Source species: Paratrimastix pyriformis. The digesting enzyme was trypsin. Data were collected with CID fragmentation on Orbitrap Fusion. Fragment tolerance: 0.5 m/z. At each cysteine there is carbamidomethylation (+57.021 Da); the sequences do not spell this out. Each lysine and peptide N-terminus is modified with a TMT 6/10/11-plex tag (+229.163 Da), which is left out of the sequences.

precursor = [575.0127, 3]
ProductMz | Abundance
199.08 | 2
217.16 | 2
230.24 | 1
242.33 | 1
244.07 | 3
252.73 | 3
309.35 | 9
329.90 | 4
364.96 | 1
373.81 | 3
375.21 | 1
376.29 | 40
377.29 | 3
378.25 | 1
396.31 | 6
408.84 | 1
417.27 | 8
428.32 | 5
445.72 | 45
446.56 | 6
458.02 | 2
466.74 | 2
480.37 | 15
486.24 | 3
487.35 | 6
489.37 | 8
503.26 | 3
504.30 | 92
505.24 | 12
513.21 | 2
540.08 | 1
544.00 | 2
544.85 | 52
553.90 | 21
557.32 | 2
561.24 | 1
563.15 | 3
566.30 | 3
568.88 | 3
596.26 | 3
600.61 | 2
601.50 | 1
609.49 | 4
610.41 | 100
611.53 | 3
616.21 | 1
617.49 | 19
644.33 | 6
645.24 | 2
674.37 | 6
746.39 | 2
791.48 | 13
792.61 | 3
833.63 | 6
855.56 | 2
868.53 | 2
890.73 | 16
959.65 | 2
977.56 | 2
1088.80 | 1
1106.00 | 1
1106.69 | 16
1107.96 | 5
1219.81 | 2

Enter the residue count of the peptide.
11 residues.

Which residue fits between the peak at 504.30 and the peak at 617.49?
Gap 113.19: leucine or isoleucine (L/I), residue mass 113.08.

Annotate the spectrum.
610.41: b9++, 504.30: y2, 544.85: b8-H2O++, 445.72: b6++, 376.29: y1, 553.90: b8++, 617.49: y3, 890.73: b6, 1106.69: b8, 480.37: b7-H2O++, 791.48: b5, 505.24: y2 isotope, 309.35: y3++, 489.37: b7++, 417.27: y5++, 644.33: b4, 833.63: y5, 674.37: b10++, 396.31: b5++, 487.35: y2-NH3, 252.73: y2++, 377.29: y1 isotope, 373.81: y4++, 792.61: b5 isotope, 746.39: y4, 466.74: y6++, 977.56: b7, 645.24: b4 isotope, 959.65: b7-H2O, 1219.81: b9

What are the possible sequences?
VALMFVSEIQK
Est. probability: 0.99

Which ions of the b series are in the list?
b4, b5, b6, b7, b8, b9 and b10.

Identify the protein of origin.
26S proteasome non-ATPase regulatory subunit 1 B (PAPYR_5633, A0ABQ8UL47), residues 237 to 247.

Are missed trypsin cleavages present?
Count: 0.